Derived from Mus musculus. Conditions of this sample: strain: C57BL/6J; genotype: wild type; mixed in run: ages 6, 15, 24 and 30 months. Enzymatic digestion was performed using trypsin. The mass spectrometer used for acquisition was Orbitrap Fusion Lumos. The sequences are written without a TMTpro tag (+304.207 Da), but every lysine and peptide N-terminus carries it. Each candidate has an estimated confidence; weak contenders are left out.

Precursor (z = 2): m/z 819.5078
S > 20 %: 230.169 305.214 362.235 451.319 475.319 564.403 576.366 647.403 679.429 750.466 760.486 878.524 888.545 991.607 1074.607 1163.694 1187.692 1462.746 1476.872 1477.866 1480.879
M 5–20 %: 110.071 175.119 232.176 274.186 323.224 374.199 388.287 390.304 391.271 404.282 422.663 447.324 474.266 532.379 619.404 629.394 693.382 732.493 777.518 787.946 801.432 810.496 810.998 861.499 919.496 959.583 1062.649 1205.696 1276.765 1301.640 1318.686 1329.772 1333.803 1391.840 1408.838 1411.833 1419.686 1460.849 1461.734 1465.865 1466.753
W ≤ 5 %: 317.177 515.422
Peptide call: GITALQADIK (confidence 99%)
Modified residues: only the fixed ones; Precursor mass error: +0.1 ppm; Intensity explained: 65%; Backbone bonds with an ion: 9 of 9; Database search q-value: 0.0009; Neutral mass: 1637.001 Da; Order taken from the database: none
Fragment assignments:
305.214  cleaved tag
362.235  b1+
447.324  a2+
451.319  y1+
475.319  b2+
564.403  y2+
576.366  b3+
619.404  a4+
629.394  b4-H2O+
647.403  b4+
679.429  y3+
732.493  a5+
750.466  y4+
760.486  b5+
810.496  prec-H2O++
810.998  prec-NH3++
861.499  y5-NH3+
878.524  y5+
888.545  b6+
959.583  b7+
991.607  y6+
1062.649  y7+
1074.607  b8+
1163.694  y8+
1187.692  b9+
1276.765  y9+